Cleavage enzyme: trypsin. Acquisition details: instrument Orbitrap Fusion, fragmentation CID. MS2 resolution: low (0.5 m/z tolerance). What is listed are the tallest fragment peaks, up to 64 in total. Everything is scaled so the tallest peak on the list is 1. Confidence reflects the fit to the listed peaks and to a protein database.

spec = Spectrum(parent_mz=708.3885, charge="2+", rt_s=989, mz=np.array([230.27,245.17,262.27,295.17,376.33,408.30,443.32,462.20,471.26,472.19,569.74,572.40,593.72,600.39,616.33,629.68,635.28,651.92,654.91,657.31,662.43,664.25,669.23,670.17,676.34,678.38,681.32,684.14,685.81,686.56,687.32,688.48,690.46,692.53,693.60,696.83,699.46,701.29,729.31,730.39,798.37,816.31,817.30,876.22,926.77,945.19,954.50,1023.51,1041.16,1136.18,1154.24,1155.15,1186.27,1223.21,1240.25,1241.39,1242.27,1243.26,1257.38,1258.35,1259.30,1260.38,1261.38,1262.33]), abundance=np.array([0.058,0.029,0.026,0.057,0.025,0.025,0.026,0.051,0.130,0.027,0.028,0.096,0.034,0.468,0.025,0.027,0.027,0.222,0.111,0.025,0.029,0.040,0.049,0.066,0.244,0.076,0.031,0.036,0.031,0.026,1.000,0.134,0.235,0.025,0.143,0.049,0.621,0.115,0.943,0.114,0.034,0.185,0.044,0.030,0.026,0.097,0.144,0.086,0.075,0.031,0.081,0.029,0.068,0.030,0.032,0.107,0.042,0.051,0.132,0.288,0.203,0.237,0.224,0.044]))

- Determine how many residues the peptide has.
  Number of residues: 10.

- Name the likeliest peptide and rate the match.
  [+42.0106]-AK[+229.1629]EEPQSISR
Reliability: firm, 99%

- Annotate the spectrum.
  245.17	y2-NH3
443.32	a2
462.20	y4
471.26	b2
472.19	b2 isotope
572.40	a3
600.39	b3
651.92	y9^2+
669.23	y6-H2O
670.17	y6-NH3
687.32	y6
688.48	y6 isotope
699.46	p-H2O^2+
701.29	a4
729.31	b4
730.39	b4 isotope
816.31	y7
817.30	y7 isotope
945.19	y8
954.50	b6
1023.51	b7-H2O
1241.39	b9
1242.27	b9 isotope

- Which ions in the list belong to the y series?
  y4, y6, y7, y8 and y9.

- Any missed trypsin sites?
  The chain stayed uncut after K2, which makes 1.

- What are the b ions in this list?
  b2, b3, b4, b6 and b9.